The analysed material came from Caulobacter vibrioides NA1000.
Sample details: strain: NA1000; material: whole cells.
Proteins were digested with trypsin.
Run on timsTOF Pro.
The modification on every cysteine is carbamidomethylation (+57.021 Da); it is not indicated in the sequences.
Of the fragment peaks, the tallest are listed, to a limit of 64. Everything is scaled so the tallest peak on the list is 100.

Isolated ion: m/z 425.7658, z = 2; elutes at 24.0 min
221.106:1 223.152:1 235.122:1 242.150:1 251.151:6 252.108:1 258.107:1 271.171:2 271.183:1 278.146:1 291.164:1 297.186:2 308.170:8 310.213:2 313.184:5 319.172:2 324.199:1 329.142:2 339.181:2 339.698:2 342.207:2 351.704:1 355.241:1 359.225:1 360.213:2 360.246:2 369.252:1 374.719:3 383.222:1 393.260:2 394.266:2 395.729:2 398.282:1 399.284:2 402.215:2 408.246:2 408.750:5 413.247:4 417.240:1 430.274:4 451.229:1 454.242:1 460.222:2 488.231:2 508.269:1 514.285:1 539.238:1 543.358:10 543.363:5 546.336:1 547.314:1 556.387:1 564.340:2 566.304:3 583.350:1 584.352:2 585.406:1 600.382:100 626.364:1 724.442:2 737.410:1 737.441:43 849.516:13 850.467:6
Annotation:
  430.274 y4
  543.363 y5 +L
  600.382 y6 +G
  737.441 y7 +H
  251.151 b2 +IH
  308.170 b3 +G
  271.171 y2-NH3
  342.207 y3-NH3
  413.247 y4-NH3
  583.350 y6-NH3
  223.152 a2
  242.150 int(GLA)
  369.252 int(LAAL)
Call: IHGLAALR (prob. 98%)
Precursor error: -1.7 ppm; Intensity explained: 62%; Backbone bonds with an ion: 4 of 7; Source protein: Histidinol-phosphate aminotransferase 1 (hisC1, Q9A671); Residues: 217-224; Species: Caulobacter vibrioides; Observed mass: 849.517 Da; Residues whose order the peaks leave open: A5-R8